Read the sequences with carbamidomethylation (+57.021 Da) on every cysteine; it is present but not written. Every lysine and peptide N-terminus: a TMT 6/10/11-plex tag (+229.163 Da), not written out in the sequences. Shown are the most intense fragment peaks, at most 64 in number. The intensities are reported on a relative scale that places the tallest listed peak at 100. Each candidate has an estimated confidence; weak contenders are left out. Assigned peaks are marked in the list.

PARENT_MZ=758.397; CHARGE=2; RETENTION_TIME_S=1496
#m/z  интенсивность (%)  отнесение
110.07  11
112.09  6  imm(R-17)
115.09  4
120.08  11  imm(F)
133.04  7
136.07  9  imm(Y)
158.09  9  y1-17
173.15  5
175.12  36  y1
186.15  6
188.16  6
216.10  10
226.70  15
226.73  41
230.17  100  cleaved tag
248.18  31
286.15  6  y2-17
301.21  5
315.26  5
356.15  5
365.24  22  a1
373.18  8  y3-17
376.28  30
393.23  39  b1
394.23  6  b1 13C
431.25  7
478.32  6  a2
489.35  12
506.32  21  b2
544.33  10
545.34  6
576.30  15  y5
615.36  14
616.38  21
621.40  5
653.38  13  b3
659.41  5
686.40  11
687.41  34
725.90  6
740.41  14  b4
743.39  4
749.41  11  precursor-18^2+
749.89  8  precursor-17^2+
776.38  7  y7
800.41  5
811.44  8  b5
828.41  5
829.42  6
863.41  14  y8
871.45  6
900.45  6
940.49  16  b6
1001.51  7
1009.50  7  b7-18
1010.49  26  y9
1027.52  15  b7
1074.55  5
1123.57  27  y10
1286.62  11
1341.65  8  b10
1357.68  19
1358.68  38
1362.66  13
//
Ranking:
1. YLFSAESVSQR	0.99
Formula: C65[13C]4H107N16[15N]O21
Share of listed intensity explained: 52%
Bonds covered: 8 of 10
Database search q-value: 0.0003
Source protein: V-type proton ATPase subunit F (VHA-F, Q9ZQX4)
Residues: 118-128
Residues the ladder does not order: V8-Q10

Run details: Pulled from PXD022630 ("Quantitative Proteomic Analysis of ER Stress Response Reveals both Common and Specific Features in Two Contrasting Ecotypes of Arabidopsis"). Species sampled: Arabidopsis thaliana. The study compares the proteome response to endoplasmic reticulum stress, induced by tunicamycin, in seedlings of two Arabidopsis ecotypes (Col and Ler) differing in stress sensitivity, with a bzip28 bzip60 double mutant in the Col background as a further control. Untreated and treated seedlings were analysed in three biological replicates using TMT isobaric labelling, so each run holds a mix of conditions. Sample conditions: material: whole seedlings. Enzyme used for proteolysis: trypsin. Spectra were acquired by HCD fragmentation; the instrument was Q Exactive.